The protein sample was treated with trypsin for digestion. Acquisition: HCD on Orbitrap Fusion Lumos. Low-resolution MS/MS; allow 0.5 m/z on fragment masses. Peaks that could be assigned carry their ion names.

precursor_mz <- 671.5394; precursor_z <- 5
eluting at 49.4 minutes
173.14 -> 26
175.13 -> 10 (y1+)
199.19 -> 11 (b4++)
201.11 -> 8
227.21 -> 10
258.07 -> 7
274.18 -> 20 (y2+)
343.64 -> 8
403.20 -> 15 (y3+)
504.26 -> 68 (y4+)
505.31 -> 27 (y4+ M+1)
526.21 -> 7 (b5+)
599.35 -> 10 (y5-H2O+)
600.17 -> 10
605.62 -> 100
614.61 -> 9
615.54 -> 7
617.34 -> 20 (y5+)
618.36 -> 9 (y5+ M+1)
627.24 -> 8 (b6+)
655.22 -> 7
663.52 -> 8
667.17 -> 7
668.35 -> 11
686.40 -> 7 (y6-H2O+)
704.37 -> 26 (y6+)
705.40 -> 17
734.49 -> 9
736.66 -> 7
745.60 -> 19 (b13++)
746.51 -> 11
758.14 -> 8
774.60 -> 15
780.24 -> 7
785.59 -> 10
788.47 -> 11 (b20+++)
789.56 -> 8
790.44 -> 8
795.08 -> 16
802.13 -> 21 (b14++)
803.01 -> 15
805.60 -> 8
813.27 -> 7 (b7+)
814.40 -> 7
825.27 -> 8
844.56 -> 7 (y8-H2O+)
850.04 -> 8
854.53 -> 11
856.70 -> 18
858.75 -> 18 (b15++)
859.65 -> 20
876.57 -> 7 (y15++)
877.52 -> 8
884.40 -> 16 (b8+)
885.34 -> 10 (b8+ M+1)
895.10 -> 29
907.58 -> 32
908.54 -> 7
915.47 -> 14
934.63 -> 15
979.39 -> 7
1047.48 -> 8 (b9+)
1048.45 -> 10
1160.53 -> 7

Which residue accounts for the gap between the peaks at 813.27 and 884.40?
The distance between the peaks is 71.13, which fits the residue mass of alanine (A), 71.04.

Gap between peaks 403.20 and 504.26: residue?
The separation is 101.06, consistent with threonine (T) at residue mass 101.05.

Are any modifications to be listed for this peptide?
Modifications to report: none.

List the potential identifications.
ASTHETWAYGKEQILLQKDYESASLTEVR
Chance of being right: 99%

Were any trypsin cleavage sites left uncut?
2 left uncut: after K11 and K18.

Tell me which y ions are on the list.
y1, y2, y3, y4, y5, y6 and y15.

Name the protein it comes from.
Alpha-actinin-2 (ACTN2, P35609), residues 410 to 438.